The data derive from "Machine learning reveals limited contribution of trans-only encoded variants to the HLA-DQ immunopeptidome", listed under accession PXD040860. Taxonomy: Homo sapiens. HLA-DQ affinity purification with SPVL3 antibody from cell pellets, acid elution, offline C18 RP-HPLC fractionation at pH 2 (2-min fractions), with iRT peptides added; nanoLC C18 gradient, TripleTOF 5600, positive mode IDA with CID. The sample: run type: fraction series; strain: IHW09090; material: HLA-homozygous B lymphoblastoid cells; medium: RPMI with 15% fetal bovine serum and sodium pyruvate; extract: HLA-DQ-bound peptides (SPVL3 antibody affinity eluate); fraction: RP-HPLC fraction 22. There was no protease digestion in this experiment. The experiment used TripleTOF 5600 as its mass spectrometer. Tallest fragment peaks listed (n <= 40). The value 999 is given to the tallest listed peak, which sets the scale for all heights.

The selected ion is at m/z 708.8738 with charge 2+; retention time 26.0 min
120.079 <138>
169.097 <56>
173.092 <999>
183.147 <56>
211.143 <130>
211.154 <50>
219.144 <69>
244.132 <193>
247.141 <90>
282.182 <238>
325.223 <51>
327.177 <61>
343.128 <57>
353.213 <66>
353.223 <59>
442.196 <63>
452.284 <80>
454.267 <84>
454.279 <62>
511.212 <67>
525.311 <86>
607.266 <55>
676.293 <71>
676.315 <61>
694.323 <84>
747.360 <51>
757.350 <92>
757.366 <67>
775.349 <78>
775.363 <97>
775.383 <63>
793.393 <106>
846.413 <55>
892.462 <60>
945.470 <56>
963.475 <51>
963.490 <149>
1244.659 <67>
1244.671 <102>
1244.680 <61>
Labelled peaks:
m/z 173.092: y(2) +PG
m/z 244.132: y(3) +A
m/z 454.267: y(5) +PL
m/z 525.311: y(6) +A
m/z 247.141: b(2) +VF
m/z 607.266: b(6)
m/z 963.475: b(10)
m/z 1244.659: b(13) +PLA
m/z 676.293: b(7)-H2O
m/z 775.363: b(8)-H2O
m/z 945.470: b(10)-H2O
m/z 169.097: int. AP
m/z 211.143: int. PL
m/z 282.182: int. APL
m/z 120.079: imm F
Candidate: VFSDSASVVAPLAPG
Est. probability: 0.90
Not ruled out: none
Mods: none | Elemental formula: C64H101N15O21 | Theoretical neutral mass: 1415.7296 Da | Precursor error: +2.4 ppm | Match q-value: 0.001 | Protein match: AP-2 complex subunit alpha-2 (AP2A2, O94973) | Position in protein: 687-701 | Species: Homo sapiens | Measured neutral mass: 1415.733 Da